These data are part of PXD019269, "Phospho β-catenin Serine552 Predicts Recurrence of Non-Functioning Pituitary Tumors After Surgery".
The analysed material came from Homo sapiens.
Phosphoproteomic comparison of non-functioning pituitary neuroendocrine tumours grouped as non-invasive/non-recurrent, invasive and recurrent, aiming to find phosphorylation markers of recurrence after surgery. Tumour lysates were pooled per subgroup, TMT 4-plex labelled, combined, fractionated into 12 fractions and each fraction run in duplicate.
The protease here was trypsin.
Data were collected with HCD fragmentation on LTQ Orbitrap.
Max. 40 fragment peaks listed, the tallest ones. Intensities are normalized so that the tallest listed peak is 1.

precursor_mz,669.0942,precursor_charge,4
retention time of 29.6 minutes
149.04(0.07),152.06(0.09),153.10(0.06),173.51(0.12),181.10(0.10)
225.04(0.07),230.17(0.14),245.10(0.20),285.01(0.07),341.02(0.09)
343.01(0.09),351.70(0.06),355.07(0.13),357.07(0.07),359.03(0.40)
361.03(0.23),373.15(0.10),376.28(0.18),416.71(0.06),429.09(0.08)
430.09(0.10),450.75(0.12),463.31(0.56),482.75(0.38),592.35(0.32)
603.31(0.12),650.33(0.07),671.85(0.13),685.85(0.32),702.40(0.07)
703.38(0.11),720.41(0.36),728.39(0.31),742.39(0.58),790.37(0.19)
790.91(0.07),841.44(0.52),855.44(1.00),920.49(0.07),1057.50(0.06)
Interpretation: [TMT6plex]-SGEATDGARPQALPEPM[Oxidation]QESK[TMT6plex] (0.99)
Mods: a TMT 6/10/11-plex tag on the N-terminus, oxidation on M17 and a TMT 6/10/11-plex tag on K21
Formula: C106[13C]8H187N29[15N]2O40S
Monoisotopic mass: 2672.3481 Da
Precursor mass error: -0.2 ppm
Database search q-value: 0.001
Taxon: Homo sapiens
Residues whose order the peaks leave open: S1-D6, G7-Q11, P16-M17
Annotated peaks: 376.28 -> y1, 463.31 -> y2, 592.35 -> y3, 720.41 -> y4, 482.75 -> y6(2+), 790.37 -> b6, 650.33 -> b11(2+), 685.85 -> b12(2+), 742.39 -> b13(2+), 790.91 -> b14(2+), 855.44 -> b15(2+), 702.40 -> y4-H2O, 703.38 -> y4-NH3, 351.70 -> y4-H2O(2+), 450.75 -> y6-CH4SO(2+), 1057.50 -> b9-NH3, 245.10 -> internal PM[Oxidation], 373.15 -> internal PM[Oxidation]Q, 230.17 -> tag ion